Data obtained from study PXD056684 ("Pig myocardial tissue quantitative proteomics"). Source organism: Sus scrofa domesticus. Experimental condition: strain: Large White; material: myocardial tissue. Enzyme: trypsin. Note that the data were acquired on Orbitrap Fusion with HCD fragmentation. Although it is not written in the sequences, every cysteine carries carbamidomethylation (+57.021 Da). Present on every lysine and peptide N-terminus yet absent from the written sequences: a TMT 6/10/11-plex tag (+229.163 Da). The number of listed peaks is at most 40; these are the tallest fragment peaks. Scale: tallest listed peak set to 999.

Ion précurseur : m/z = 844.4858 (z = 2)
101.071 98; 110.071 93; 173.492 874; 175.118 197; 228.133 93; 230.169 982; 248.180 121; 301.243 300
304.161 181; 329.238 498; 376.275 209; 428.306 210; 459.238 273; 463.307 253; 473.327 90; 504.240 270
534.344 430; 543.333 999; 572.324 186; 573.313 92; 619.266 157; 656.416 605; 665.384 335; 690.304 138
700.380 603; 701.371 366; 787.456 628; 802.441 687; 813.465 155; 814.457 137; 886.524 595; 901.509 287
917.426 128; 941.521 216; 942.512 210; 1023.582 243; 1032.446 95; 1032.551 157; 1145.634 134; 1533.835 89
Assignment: VVDLMVHMASK [very high, 99%]
Chemical formula: C69[13C]8H132N16[15N]2O19S2 | Calculated mass: 1686.9567 Da | Precursor mass error: +0.2 ppm | Bond coverage: 10 of 10 | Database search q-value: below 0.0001 | Measured neutral mass: 1686.957 Da
Fragment annotation: 543.33 = b3; 230.17 = tag ion; 802.44 = y5; 787.46 = b5; 656.42 = b4; 886.52 = b6; 329.24 = b1; 534.34 = y3; 665.38 = y4; 301.24 = a1; 901.51 = y6; 463.31 = y2; 1023.58 = b7; 428.31 = b2; 376.28 = y1; 1032.55 = y7; 1145.63 = y8; 110.07 = immonium H
Probably co-isolated: NDLQLQVQAEQDNLADAEER, charge 3, m/z 843.42; its peaks: 175.12 = y1; 304.16 = y2; 459.24 = b2; 504.24 = y4; 572.32 = b3; 619.27 = y5; 690.30 = y6; 700.38 = b4; 813.47 = b5; 917.43 = y8; 941.52 = b6